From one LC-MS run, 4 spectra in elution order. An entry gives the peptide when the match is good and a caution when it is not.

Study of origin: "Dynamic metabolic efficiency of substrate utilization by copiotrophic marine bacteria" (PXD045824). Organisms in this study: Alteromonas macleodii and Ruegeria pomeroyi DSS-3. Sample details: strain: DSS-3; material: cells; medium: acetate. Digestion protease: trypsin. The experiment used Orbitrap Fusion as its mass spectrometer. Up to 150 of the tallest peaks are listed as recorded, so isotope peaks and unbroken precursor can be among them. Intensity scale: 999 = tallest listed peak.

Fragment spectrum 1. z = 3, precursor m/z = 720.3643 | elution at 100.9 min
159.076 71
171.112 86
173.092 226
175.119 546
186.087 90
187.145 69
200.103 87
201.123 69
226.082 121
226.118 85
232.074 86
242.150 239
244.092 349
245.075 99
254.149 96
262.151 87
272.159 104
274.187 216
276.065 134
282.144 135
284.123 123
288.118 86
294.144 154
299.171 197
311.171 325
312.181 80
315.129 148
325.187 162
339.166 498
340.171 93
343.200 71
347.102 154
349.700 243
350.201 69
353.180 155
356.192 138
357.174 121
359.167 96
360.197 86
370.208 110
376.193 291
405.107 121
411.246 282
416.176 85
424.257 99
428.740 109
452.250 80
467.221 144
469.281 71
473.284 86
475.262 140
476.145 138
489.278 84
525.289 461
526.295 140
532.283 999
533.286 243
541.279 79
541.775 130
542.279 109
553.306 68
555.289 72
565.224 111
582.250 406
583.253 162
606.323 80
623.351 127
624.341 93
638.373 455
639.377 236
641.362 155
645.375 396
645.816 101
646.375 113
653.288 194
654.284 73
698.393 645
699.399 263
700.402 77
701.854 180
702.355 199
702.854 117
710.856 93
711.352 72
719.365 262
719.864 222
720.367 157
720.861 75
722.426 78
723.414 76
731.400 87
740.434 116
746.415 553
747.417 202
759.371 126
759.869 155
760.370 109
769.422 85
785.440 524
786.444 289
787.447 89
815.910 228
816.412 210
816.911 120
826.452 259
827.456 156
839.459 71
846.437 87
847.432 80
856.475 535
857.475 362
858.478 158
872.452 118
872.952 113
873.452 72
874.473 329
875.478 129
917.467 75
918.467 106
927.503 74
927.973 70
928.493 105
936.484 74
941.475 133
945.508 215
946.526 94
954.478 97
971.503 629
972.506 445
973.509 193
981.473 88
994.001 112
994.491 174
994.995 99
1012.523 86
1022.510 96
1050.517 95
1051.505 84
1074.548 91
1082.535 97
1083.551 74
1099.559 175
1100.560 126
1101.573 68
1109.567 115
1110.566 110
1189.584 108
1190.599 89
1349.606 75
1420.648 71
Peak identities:
y1	175.12
y3	360.20
y4	473.28
y6	698.39
y6++	349.70
y7	769.42
y8	826.45
y9	941.48
y10	1012.52
y11	1109.57
y11++	555.29
y15++	759.37
y16++	815.91
y17++	872.45
y18++	936.48
y19++	994.00
b2	173.09
b3	288.12
b4	416.18
b10	1050.52
y10-H2O	994.49
y18-NH3++	927.97
b6-H2O	624.34
a10	1022.51
y6++ isotope	350.20
y6 isotope	699.40
y6 2nd isotope	700.40
y15++ isotope	759.87
y15++ 2nd isotope	760.37
y16++ isotope	816.41
y16++ 2nd isotope	816.91
y8 isotope	827.46
y17++ isotope	872.95
y17++ 2nd isotope	873.45
y11 isotope	1110.57
Best hit: TADQLLDLGTPADGAPQLGQR plus a sodium ion in place of a proton (+21.982 Da), site not determined (0.90)

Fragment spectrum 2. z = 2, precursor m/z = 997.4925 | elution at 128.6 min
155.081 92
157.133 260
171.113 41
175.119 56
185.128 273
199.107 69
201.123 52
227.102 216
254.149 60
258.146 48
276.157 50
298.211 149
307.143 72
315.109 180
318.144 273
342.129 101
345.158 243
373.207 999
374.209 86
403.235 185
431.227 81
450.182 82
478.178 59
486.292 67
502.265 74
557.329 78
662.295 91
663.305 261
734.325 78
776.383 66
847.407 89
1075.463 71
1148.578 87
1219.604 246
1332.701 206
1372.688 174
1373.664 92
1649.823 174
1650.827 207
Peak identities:
y2	276.16
y3	373.21
y4	486.29
y5	557.33
y11	1219.60
y15	1649.82
b2	185.13
b3	345.16
b6	662.30
y2-H2O	258.15
a2	157.13
internal-PG	155.08
internal-PE-CO	199.11
internal-PE	227.10
internal-C(cam)PG	315.11
internal-PGY	318.14
internal-PGYI	431.23
internal-C(cam)PGY	478.18
internal-PGYIA	502.27
y3 isotope	374.21
y15 isotope	1650.83
Best hit: AIC(cam)PGYIATEMVMAIPEK (0.99)
Calculated mass: 1992.9723 Da; Precursor error: -0.9 ppm; Residues whose order the peaks leave open: A1-I2, P4-Y6, A8-M13, E17-K18

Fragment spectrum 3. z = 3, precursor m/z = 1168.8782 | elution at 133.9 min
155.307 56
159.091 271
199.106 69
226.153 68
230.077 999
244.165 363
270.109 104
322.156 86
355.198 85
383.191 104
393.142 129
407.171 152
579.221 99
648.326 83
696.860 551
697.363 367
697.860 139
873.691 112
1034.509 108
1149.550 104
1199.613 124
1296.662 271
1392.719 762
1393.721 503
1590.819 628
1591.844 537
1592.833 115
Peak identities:
y2	244.17
y12	1392.72
y12++	696.86
y14	1590.82
b2	230.08
b3	393.14
b4	579.22
internal-PT	199.11
W immonium	159.09
y12++ isotope	697.36
y12++ 2nd isotope	697.86
y12 isotope	1393.72
Best hit: N(deam)NYWNEYADTLEWTLPTPPPEHTFETLPK (0.55); alternatively NN(deam)YWNEYADTLEWTLPTPPPEHTFETLPK (0.35)

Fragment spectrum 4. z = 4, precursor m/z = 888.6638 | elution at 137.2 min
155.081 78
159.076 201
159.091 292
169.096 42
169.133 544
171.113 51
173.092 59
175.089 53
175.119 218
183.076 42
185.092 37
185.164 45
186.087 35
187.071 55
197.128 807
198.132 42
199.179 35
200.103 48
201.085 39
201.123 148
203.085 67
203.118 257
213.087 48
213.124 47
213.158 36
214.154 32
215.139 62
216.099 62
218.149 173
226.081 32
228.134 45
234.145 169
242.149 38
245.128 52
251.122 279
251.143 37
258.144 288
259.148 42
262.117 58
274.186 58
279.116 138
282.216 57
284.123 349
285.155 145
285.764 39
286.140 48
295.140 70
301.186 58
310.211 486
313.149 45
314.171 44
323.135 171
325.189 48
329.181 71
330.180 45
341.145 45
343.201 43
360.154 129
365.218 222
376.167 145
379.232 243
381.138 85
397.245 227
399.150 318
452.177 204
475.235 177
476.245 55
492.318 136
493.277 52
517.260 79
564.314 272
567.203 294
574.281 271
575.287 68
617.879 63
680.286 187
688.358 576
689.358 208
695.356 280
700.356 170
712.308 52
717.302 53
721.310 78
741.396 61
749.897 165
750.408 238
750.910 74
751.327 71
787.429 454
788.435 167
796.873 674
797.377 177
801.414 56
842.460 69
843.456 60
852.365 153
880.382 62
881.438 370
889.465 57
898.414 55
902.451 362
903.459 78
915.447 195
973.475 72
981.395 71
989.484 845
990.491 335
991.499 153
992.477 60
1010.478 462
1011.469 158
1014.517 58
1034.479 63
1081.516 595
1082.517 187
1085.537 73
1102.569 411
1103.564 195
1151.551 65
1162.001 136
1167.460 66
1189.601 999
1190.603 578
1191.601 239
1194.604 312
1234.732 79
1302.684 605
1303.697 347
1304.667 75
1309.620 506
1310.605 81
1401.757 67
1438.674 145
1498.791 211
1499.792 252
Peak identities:
y2	234.15
y5	517.26
y6	574.28
y7	721.31
y8	852.37
y9	981.40
y10	1167.46
b2	159.08
b3	258.14
b4	329.18
b8	741.40
y3-H2O++	173.09
b18-NH3++	989.48
a4	301.19
W immonium	159.09
b3 isotope	259.15
y6 isotope	575.29
Best hit: SAVAQNGIFNNISQLWNHNQFWEMM(ox)GPGESK isolated at M+1 (0.40); alternatively SAVAQNGIFNNISQLWNHNQFWEM(ox)MGPGESK isolated at M+1 (0.15); alternatively SAVAQNGIFNNISQLWNHN(deam)QFWEMM(ox)GPGESK (0.10); alternatively SAVAQNGIFNNISQLWN(deam)HNQFWEMM(ox)GPGESK (0.10); alternatively something else (0.25)